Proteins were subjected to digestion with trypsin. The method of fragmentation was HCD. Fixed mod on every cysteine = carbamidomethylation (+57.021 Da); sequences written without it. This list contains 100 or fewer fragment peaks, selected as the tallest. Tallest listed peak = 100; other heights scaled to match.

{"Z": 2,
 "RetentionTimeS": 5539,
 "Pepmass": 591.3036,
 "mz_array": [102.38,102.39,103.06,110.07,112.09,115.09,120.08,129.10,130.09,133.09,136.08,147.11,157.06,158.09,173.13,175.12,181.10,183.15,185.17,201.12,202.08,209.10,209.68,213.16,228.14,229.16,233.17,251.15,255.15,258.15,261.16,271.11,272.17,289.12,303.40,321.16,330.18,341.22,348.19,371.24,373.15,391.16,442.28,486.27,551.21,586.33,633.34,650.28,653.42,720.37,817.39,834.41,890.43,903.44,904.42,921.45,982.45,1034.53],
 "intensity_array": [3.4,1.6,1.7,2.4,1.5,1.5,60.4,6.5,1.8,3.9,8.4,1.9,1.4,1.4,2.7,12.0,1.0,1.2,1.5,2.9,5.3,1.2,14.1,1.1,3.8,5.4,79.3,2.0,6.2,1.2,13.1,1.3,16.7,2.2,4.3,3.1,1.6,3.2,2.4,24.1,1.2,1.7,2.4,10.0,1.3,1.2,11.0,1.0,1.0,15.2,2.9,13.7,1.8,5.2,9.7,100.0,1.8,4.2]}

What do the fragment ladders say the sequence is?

For the precursor at m/z 591.3036 in charge state 2+, the neutral mass is 1180.593 Da.

From a start of water plus a proton (19.018), the y ions read from the C-terminal end:
y1 175.12: +156.10 = R
y2 272.17: +97.05 = P
y3 371.24: +99.07 = V
y4 486.27: +115.03 = D
y5 633.34: +147.07 = F
y6 720.37: +87.03 = S
y7 834.41: +114.04 = N
y8 921.45: +87.04 = S
y9 1034.53: +113.08 = L/I
Spacing between the final y ion and MH+: 147.07 = F

b series, N-terminal residue first, counted from a proton (1.007):
b2 261.16: +260.15 = possibly F + L/I (order not shown)
b3 348.19: +87.03 = S

It matches FISNSFDVPR, which is 1180.588 Da by calculation. The mass differences alone cannot distinguish L from I.

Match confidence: 99%
Annotated peaks:
m/z 175.12: y1 +R
m/z 272.17: y2 +P
m/z 371.24: y3 +V
m/z 486.27: y4 +D
m/z 633.34: y5 +F
m/z 720.37: y6 +S
m/z 834.41: y7 +N
m/z 921.45: y8 +S
m/z 1034.53: y9 +I
m/z 261.16: b2 +FI
m/z 348.19: b3 +S
m/z 158.09: y1-17
m/z 255.15: y2-17
m/z 817.39: y7-17
m/z 903.44: y8-18
m/z 904.42: y8-17
m/z 330.18: b3-18
m/z 233.17: a2
m/z 173.13: internal IS-28
m/z 201.12: internal IS
m/z 202.08: internal SN
m/z 271.11: internal SNS-18
m/z 289.12: internal SNS
m/z 112.09: imm(R-17)
m/z 120.08: imm(F)